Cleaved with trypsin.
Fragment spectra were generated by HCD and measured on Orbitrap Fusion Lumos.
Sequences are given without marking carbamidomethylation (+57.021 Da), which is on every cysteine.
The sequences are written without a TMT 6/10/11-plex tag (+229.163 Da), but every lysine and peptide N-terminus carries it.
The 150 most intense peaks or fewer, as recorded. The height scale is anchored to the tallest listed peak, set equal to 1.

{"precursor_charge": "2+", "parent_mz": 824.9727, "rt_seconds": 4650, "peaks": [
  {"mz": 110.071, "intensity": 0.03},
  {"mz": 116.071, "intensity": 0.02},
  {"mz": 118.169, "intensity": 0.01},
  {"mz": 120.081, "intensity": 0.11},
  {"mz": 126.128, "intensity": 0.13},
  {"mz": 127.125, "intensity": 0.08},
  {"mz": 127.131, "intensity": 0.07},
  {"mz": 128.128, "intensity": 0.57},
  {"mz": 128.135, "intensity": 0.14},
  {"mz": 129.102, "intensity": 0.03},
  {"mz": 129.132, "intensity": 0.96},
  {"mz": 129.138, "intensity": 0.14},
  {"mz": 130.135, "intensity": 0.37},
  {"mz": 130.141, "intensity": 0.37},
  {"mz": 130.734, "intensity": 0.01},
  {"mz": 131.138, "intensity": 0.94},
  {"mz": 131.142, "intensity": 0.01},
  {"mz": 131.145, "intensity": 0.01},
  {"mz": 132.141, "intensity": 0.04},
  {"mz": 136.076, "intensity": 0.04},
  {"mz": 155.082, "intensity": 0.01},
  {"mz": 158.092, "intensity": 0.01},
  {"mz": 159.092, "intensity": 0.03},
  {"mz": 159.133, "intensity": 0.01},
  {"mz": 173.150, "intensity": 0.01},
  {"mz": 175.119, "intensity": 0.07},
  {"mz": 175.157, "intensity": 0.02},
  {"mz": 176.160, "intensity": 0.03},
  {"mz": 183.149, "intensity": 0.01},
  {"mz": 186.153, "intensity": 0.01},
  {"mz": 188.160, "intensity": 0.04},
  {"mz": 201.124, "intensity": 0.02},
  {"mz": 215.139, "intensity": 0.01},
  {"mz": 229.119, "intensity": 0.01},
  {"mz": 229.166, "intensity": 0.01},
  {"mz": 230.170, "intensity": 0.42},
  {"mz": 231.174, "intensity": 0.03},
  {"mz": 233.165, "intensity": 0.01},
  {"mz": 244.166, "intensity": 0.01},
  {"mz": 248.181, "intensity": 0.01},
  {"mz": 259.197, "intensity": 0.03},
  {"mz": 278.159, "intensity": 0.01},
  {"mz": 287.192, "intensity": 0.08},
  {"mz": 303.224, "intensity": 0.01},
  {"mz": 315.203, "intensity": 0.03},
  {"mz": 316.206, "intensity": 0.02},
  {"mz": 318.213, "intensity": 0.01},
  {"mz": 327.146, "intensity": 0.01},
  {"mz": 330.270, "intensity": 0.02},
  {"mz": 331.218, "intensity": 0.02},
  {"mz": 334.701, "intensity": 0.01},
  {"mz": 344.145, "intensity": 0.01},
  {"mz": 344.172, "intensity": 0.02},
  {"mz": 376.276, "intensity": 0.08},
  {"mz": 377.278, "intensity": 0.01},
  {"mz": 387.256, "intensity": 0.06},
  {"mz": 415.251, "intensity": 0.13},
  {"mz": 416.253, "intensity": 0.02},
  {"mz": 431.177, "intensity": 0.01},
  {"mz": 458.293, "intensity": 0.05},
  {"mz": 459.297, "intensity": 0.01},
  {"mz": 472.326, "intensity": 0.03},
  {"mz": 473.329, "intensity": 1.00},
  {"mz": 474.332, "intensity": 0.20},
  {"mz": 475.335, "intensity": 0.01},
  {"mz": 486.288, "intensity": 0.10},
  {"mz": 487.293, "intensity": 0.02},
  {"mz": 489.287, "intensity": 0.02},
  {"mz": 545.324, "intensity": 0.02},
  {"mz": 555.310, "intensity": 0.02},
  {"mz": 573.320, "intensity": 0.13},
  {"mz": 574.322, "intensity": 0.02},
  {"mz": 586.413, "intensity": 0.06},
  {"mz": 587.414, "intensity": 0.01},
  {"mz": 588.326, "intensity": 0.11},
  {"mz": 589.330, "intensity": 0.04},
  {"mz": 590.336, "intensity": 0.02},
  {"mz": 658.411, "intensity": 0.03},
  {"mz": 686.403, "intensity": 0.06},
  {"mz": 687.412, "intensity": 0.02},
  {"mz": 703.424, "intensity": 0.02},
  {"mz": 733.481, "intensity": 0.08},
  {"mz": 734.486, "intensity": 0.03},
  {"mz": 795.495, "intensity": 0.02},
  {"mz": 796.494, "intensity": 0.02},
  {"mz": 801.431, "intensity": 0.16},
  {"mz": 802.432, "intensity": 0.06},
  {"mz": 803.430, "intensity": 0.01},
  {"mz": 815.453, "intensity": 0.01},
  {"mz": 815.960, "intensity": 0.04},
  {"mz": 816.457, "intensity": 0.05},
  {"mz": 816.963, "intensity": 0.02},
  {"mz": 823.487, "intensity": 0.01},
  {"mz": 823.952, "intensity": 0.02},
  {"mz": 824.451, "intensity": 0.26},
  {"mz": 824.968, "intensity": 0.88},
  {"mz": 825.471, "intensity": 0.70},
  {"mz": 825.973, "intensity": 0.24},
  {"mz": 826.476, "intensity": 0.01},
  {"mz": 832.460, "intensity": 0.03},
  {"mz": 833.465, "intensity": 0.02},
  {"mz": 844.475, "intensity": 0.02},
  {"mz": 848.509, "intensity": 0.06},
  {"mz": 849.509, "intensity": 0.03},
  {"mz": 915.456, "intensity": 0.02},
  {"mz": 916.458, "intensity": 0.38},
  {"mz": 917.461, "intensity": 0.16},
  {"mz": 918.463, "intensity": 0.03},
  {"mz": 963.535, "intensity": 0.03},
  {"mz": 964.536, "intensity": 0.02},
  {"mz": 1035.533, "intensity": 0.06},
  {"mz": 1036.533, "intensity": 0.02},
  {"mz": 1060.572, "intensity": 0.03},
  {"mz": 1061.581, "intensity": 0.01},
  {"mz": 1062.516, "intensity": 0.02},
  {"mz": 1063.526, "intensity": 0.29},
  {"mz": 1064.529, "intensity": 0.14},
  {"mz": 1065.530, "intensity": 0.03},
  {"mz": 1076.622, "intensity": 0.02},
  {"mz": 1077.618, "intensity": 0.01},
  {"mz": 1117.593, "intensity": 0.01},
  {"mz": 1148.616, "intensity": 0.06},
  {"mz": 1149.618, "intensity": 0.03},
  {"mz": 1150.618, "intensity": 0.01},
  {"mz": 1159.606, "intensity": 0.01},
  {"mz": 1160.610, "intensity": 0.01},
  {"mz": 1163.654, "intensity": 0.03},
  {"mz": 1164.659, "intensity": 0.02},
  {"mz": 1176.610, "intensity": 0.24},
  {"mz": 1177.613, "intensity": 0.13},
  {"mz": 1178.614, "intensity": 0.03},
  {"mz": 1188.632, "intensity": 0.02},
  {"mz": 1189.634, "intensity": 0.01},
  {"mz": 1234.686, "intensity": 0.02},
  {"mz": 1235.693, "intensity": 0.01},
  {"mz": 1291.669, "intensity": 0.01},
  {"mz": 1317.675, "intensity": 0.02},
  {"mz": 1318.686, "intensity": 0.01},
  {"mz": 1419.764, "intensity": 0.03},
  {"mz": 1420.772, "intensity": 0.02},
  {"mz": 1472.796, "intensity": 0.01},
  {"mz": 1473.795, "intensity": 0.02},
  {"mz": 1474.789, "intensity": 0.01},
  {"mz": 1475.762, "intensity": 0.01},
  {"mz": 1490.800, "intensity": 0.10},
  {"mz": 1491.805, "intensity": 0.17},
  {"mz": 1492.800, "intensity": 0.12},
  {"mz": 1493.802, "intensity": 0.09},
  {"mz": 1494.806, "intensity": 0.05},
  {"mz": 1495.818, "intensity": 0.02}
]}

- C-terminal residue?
  Lysine [K].

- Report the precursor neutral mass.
  First m/z − 1.00728, then × 2: 1647.931 Da.

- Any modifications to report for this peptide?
  The answer is no.

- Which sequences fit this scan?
  GQASLDDFIPK [99%]

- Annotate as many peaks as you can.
  120.081 F immonium
126.128 tag reporter
127.125 tag reporter
127.131 tag reporter
128.128 tag reporter
128.135 tag reporter
129.132 tag reporter
129.138 tag reporter
130.135 tag reporter
130.141 tag reporter
131.138 tag reporter
131.142 tag reporter
131.145 tag reporter
132.141 tag reporter+i
201.124 internal-SL
229.119 internal-LD
230.170 whole tag
231.174 whole tag+i
259.197 a1
287.192 b1
344.145 internal-LDD
376.276 y1
377.278 y1+i
387.256 a2
415.251 b2
416.253 b2+i
431.177 internal-SLDD
458.293 a3
459.297 a3+i
473.329 y2
474.332 y2+i
475.335 y2+2i
486.288 b3
487.293 b3+i
545.324 a4
555.310 b4-H2O
573.320 b4
574.322 b4+i
586.413 y3
587.414 y3+i
658.411 a5
686.403 b5
687.412 b5+i
733.481 y4
734.486 y4+i
801.431 b6
802.432 b6+i
803.430 b6+2i
815.960 p-H2O²⁺
816.457 p-NH3²⁺
816.963 p-NH3²⁺+i
824.968 p²⁺
825.471 p²⁺+i
825.973 p²⁺+2i
826.476 p²⁺+3i
848.509 y5
849.509 y5+i
916.458 b7
917.461 b7+i
918.463 b7+2i
963.535 y6
964.536 y6+i
1035.533 a8
1036.533 a8+i
1063.526 b8
1064.529 b8+i
1065.530 b8+2i
1076.622 y7
1077.618 y7+i
1148.616 a9
1149.618 a9+i
1150.618 a9+2i
1163.654 y8
1164.659 y8+i
1176.610 b9
1177.613 b9+i
1178.614 b9+2i
1234.686 y9
1235.693 y9+i
Another precursor seems to contribute: TGTTIEIDGAVWR/2 at m/z 824.45, with y1 175.119, b3 489.287, y5 588.326, b4 590.336, b5 703.424, b6 832.460, b8 1060.572, b9 1117.593, y10 1159.606, b10 1188.632, y12 1317.675, b12 1473.795